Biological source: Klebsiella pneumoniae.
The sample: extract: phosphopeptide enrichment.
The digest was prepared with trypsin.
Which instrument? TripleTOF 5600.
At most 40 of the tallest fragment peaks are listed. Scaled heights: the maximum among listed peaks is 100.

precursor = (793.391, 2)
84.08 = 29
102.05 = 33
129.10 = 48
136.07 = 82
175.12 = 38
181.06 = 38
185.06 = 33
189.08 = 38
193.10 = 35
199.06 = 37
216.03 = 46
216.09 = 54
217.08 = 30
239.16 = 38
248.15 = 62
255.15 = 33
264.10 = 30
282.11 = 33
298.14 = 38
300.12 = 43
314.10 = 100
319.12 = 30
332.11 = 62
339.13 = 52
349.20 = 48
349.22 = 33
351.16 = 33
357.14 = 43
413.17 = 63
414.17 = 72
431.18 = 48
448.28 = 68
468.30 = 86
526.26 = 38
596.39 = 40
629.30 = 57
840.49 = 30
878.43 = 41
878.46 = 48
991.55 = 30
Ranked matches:
#1 ESTGGYIDDTVVTTK (0.90)
PTMs: none; Theoretical neutral mass: 1584.7519 Da; Bonds covered: 5 of 14; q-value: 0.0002; From protein: Osmotically-inducible protein Y (IE986_25400, A0A927DFJ6); Position in protein: 28-42; Taxon: Klebsiella pneumoniae; Observed mass: 1584.767 Da; Order not fixed by the main ion series: E1-S2, T3-Y6, D8-V11, T13-K15
Peak annotations: 314.10 is int. DDT-H2O | 414.17 is b5-H2O | 448.28 is y4 | 332.11 is int. DDT | 349.20 is y3 | 878.46 is y8 | 300.12 is b3-H2O | 357.14 is b4-H2O | 102.05 is a1 | 991.55 is y9 | 217.08 is b2